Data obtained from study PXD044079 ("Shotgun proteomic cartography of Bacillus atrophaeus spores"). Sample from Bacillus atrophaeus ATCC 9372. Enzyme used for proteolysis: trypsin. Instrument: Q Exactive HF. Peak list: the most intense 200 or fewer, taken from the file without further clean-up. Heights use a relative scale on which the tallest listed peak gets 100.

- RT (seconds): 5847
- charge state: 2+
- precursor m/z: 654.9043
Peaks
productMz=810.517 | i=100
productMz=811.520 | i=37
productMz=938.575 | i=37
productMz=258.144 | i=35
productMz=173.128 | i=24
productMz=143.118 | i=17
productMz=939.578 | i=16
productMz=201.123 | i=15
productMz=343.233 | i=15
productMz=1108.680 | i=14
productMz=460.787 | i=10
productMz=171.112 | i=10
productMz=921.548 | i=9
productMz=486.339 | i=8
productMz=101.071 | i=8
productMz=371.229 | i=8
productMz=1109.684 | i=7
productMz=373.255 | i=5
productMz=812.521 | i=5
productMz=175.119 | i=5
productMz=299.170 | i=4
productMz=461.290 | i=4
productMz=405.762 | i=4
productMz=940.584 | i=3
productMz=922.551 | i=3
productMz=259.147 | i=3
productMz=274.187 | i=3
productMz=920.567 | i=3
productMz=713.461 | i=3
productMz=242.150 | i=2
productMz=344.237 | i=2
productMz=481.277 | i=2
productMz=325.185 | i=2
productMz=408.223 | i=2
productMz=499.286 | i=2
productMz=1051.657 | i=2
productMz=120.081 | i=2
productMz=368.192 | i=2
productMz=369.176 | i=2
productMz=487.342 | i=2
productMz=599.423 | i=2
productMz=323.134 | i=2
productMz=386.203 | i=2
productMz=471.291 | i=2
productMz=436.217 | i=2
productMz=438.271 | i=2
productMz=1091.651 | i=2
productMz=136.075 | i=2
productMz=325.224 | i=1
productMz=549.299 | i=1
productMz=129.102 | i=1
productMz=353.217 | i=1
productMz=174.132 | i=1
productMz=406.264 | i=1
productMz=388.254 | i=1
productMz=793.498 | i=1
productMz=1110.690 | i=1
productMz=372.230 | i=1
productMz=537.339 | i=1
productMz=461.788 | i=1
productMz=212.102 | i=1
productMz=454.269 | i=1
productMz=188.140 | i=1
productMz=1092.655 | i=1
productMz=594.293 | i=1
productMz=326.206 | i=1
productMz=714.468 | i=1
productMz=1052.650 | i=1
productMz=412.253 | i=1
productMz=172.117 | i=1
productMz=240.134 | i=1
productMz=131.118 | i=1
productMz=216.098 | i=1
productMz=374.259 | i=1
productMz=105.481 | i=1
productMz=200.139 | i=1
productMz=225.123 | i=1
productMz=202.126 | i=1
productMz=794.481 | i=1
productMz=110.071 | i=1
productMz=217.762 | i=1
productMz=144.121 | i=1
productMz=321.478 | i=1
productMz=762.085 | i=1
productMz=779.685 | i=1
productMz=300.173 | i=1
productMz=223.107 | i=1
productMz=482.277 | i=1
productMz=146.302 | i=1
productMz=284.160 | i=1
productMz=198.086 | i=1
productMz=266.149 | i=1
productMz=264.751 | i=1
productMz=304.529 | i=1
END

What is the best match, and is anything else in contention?
#1 SLGIQPNIIVVR | 0.99

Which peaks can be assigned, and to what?
ion	m/z
immonium Q	101.071
int LG-CO	143.118
int LG-CO M+1	144.121
int LG	171.112
int LG M+1	172.117
a2	173.128
a2 M+1	174.132
y1	175.119
b2	201.123
b2 M+1	202.126
int PN	212.102
b3-H2O	240.134
int IQ	242.150
b3	258.144
b3 M+1	259.147
y2	274.187
int GIQ	299.170
int GIQ M+1	300.173
int PNI	325.185
a4	343.233
a4 M+1	344.237
b4-H2O	353.217
b4	371.229
b4 M+1	372.230
y3	373.255
y3 M+1	374.259
y7^2+	405.762
y7^2+ M+1	406.264
int LGIQ	412.253
int PNII	438.271
a5	471.291
b5-H2O	481.277
b5-H2O M+1	482.277
y4	486.339
y4 M+1	487.342
b5	499.286
int PNIIV	537.339
y5	599.423
y6	713.461
y6 M+1	714.468
y7-NH3	793.498
y7	810.517
y7 M+1	811.520
y7 M+2	812.521
y8-NH3	921.548
y8-NH3 M+1	922.551
y8	938.575
y8 M+1	939.578
y8 M+2	940.584
y9	1051.657
y10-NH3	1091.651
y10-NH3 M+1	1092.655
y10	1108.680
y10 M+1	1109.684
y10 M+2	1110.690